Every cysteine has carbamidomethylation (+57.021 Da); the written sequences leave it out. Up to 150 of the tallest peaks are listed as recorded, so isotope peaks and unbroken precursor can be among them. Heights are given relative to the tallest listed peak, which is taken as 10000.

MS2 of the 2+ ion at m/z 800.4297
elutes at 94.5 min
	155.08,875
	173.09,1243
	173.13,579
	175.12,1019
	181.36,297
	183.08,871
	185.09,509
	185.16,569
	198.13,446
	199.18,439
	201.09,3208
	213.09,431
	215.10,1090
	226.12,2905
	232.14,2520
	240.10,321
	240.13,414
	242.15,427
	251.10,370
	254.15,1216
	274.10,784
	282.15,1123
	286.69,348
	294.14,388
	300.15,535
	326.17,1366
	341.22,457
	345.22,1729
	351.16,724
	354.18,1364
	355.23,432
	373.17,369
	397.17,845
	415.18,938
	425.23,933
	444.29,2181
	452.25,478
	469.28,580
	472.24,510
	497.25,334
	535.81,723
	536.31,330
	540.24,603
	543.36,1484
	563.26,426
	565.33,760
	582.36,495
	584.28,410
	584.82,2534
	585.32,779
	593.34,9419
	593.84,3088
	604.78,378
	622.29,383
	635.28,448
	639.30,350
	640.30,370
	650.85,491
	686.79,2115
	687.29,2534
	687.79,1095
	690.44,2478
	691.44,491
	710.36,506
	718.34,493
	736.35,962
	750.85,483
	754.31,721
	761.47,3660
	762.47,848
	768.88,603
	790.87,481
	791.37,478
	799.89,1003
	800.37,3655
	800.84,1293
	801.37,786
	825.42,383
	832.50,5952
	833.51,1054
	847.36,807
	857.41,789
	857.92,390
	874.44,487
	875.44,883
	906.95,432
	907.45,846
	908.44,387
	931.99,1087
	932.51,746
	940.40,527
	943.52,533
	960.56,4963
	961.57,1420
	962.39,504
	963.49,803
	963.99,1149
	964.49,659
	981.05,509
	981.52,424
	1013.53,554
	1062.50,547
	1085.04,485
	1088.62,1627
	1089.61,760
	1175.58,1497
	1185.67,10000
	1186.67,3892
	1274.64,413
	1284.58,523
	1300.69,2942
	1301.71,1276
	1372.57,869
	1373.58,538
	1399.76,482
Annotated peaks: 175.12 y1, 232.14 y2, 345.22 y3, 444.29 y4, 543.36 y5, 690.44 y6, 761.47 y7, 832.50 y8, 960.56 y9, 1088.62 y10, 1185.67 y11, 593.34 y11²⁺, 1300.69 y12, 650.85 y12²⁺, 1399.76 y13, 201.09 b2, 300.15 b3, 415.18 b4, 640.30 b6, 943.52 y9-NH3, 584.82 y11-NH3²⁺, 183.08 b2-H2O, 282.15 b3-H2O, 397.17 b4-H2O, 622.29 b6-H2O, 173.09 a2, 185.09 internal-DP-CO, 198.13 internal-PQ-CO, 213.09 internal-DP, 215.10 internal-VD, 226.12 internal-PQ, 354.18 internal-PQQ, 593.84 y11²⁺ 13C, 691.44 y6 13C, 762.47 y7 13C, 833.51 y8 13C, 961.57 y9 13C, 1186.67 y11 13C, 1301.71 y12 13C
Candidate: EAVDPQQAAFVVIGR
Confidence: very high, 99%
Other contenders: none
Monoisotopic mass: 1598.8417 Da
Intensity explained: 60%
Backbone bonds with an ion: 13 of 14
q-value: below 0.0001
Species: Cricetulus griseus
Observed mass: 1598.845 Da
Probably mixed in: TGDVVIVLTGWRPGSGYTNTM(+15.99)R/3 at m/z 799.40, with 274.10 b3, 373.17 b4, 472.24 b5, 585.32 b6

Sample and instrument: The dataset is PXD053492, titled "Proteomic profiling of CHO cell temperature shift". The sample analysed here came from Cricetulus griseus. Conditions of this sample: strain: CHO-K1 (monoclonal antibody producing); material: cells; medium: SFM-II; treatment: temperature shift to 31 °C. Protein digestion was performed with trypsin. Setup: Orbitrap Eclipse, HCD.